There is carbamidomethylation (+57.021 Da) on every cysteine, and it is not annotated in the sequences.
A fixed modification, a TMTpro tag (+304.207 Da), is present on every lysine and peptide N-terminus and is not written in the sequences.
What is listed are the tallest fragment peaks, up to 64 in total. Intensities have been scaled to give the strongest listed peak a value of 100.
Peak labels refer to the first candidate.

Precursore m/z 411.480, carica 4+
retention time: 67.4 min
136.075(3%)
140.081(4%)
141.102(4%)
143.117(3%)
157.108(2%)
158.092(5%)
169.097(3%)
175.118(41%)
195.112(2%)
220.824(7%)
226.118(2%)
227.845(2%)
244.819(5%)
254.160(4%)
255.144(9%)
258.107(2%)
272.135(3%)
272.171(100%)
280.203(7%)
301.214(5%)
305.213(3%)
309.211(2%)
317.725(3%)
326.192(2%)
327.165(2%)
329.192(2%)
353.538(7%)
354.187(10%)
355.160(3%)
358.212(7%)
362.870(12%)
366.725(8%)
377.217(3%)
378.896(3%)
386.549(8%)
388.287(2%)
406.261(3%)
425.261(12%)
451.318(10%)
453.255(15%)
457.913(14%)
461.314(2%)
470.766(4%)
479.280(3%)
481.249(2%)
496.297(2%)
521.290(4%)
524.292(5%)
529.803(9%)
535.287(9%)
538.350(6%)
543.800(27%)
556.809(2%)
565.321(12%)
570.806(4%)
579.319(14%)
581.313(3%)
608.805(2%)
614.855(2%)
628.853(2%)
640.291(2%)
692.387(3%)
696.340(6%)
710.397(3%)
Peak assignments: internal PA-28 = 141.102; y1-18 = 157.108; y1-17 = 158.092; internal PA = 169.097; y1 = 175.118; internal PAG = 226.118; b3^3 = 244.819; y2-18 = 254.160; y2-17 = 255.144; internal AGE = 258.107; internal RD = 272.135; y2 = 272.171; intact tag = 305.213; b2^2 = 309.211; internal PAGE = 355.160; b3-17^2 = 358.212; b7^3 = 362.870; b3^2 = 366.725; b8^3 = 386.549; b10^3 = 457.913; b1 = 461.314; b6-17^2 = 470.766; b6^2 = 479.280; b7-17^2 = 535.287; b7^2 = 543.800; b8-17^2 = 570.806; b8^2 = 579.319; b9^2 = 628.853
Potential peptides: {"RRDPAGEAVDPR": "99%"}
Molecular formula: C62[13C]7H116N22[15N]2O22
Calculated monoisotopic mass: 1641.8872 Da
Cleavages seen: 9 of 11
Source protein: Zinc finger CCHC domain-containing protein 3 (ZCCHC3, Q9NUD5)
Location: 101-112
Species: Homo sapiens
Measured neutral mass: 1641.891 Da

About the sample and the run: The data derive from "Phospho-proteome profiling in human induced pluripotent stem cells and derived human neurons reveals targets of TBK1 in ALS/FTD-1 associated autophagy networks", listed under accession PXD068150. Material from Homo sapiens was analysed. Sample details: method: TMTpro 18-plex, Orbitrap HCD MS2. The digest was prepared with trypsin. The spectra were recorded with HCD fragmentation.